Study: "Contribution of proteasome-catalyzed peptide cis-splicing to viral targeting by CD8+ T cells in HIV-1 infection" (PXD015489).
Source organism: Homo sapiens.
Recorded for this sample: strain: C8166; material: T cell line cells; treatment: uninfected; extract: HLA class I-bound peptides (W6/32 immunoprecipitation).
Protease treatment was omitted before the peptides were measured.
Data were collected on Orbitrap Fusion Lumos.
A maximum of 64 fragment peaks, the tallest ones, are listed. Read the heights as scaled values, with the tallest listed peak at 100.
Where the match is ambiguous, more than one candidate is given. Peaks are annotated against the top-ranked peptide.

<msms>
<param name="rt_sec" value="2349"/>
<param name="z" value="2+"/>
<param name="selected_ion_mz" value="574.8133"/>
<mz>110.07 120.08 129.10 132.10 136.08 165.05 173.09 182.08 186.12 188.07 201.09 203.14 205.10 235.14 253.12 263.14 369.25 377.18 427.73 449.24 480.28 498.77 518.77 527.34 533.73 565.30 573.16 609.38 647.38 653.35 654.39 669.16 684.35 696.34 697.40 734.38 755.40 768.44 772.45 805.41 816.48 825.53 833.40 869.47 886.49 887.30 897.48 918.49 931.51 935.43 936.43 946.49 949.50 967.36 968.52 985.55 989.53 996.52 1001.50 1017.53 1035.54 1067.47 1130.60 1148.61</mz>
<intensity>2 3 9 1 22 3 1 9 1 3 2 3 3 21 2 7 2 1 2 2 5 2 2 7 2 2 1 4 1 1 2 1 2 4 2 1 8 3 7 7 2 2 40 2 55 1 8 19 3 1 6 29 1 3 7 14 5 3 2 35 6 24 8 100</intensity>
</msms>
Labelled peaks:
  110.07 imm(H)
  132.10 y(1)
  136.08 imm(Y)
  203.14 y(2)
  235.14 a(2)
  263.14 b(2)
  377.18 b(3)
  609.38 y(5)
  696.34 b(5)
  772.45 y(6)
  805.41 a(6)
  833.40 b(6)
  886.49 y(7)
  918.49 a(7)
  946.49 b(7)
  985.55 y(8)
  989.53 a(8)
  1017.53 b(8)
  1148.61 parent
ID: YVNYRHLAL (almost certain, 99%)
Elemental formula: C54H81N15O13; Calculated mass: 1147.6138 Da; Bonds covered: 8 of 8; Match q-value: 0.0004; From protein: DNA-directed RNA polymerase II subunit RPB1 (POLR2A, P24928); Protein positions: 1392-1400